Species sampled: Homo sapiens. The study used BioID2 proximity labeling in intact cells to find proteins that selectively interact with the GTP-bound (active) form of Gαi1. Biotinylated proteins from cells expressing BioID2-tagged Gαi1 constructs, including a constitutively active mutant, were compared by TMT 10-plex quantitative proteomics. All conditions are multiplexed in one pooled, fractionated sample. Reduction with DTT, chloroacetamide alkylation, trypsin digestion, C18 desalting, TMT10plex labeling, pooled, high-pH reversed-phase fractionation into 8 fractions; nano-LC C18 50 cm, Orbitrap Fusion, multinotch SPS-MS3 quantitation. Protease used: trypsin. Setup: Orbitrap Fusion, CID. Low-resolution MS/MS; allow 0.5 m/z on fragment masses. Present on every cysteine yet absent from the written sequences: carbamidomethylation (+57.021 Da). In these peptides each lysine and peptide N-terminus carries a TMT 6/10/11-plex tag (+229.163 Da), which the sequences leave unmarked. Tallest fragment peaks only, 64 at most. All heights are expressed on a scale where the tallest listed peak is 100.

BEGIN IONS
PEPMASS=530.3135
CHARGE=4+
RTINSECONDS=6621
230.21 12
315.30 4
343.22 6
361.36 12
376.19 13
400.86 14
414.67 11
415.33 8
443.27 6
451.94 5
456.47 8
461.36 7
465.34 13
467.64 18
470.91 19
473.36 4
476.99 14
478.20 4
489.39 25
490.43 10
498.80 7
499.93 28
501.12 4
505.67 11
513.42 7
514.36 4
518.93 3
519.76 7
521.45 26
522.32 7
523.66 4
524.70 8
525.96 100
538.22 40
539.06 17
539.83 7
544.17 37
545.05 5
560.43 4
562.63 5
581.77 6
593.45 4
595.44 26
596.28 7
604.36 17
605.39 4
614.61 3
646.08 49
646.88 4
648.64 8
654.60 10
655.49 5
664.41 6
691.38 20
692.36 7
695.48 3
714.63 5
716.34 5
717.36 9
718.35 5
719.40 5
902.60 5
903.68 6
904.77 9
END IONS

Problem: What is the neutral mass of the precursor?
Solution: Neutral mass: 2117.225 Da; formula: (m/z − 1.00728) × 4.

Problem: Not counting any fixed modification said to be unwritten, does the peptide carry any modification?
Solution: Negative.

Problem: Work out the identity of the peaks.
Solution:
- y1, 376.19
- b5++, 414.67
- b6++, 465.34
- b8+++, 467.64
- y8+++, 476.99
- y2, 489.39
- y2 iso1, 490.43
- b9+++, 505.67
- b10+++ or b3, 544.17
- y6++, 595.44
- y3, 604.36
- y3 iso1, 605.39
- y7++, 646.08
- b4, 691.38
- b4 iso1, 692.36
- y4, 719.40

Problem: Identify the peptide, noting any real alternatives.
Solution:
1. WAGFHTIKDDIK, probability 99%